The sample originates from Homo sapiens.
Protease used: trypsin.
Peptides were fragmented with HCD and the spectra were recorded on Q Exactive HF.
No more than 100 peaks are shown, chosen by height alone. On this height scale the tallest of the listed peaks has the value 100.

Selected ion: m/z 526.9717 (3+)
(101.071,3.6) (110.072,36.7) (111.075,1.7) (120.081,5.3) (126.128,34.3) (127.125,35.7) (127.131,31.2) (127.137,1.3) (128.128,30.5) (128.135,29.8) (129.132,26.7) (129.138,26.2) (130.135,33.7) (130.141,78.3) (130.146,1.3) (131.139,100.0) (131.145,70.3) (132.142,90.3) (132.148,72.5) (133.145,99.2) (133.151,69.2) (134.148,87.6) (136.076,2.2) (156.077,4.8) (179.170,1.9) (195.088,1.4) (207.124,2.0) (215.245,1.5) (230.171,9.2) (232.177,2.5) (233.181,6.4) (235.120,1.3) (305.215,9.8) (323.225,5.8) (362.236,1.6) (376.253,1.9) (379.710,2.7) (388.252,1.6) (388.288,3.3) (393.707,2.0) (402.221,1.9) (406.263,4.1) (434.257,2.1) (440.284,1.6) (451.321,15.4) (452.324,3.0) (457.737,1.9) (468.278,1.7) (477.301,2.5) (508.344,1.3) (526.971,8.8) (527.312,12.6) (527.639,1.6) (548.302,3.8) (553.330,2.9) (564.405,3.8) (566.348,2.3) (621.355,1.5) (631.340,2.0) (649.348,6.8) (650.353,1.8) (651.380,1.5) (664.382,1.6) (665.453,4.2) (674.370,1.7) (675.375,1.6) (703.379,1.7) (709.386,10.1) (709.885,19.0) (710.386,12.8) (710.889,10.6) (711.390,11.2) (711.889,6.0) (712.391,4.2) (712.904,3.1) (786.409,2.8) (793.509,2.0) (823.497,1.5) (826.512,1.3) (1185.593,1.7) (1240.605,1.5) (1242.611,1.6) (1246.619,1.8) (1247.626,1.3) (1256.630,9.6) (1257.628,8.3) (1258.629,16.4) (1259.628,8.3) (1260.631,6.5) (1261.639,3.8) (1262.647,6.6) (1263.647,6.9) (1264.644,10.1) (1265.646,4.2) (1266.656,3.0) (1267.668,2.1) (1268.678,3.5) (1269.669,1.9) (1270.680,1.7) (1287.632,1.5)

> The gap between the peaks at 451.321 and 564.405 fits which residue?
They sit 113.084 apart, and that matches leucine or isoleucine (L/I) (residue mass 113.084).

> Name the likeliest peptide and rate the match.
{"[TMTpro]-ENTHQTLK[TMTpro]": 0.90}

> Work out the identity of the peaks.
Q immonium (101.071); H immonium (110.072); H immonium iso1 (111.075); tag reporter (126.128); tag reporter (127.125); tag reporter (127.131); tag reporter (127.137); tag reporter (128.128); tag reporter (128.135); tag reporter (129.132); tag reporter (129.138); tag reporter (130.135); tag reporter (130.141); tag reporter (130.146); tag reporter (131.139); tag reporter (131.145); tag reporter (132.142); tag reporter (132.148); tag reporter (133.145); tag reporter (133.151); tag reporter (134.148); whole tag (305.215); y4-H2O^2+ (388.252); b4^2+ (393.707); a1 (406.263); b1 (434.257); y1 (451.321); y1 iso1 (452.324); b5^2+ (457.737); b2 (548.302); y2 (564.405); a3 (621.355); b3-H2O (631.340); b3 (649.348); b3 iso1 (650.353); y3 (665.453); b4 (786.409); y4 (793.509)

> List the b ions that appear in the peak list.
b1, b2, b3, b4 and b5.

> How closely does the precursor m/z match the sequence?
Using the theoretical m/z of 526.9747, one obtains an error of -5.7 ppm.

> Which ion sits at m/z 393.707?
m/z 393.707 is due to b4^2+, that is, the first 4 residues (ENTH), charge 2+.

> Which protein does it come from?
MICOS complex subunit MIC19 (CHCHD3, Q9NX63), residues 196 to 203.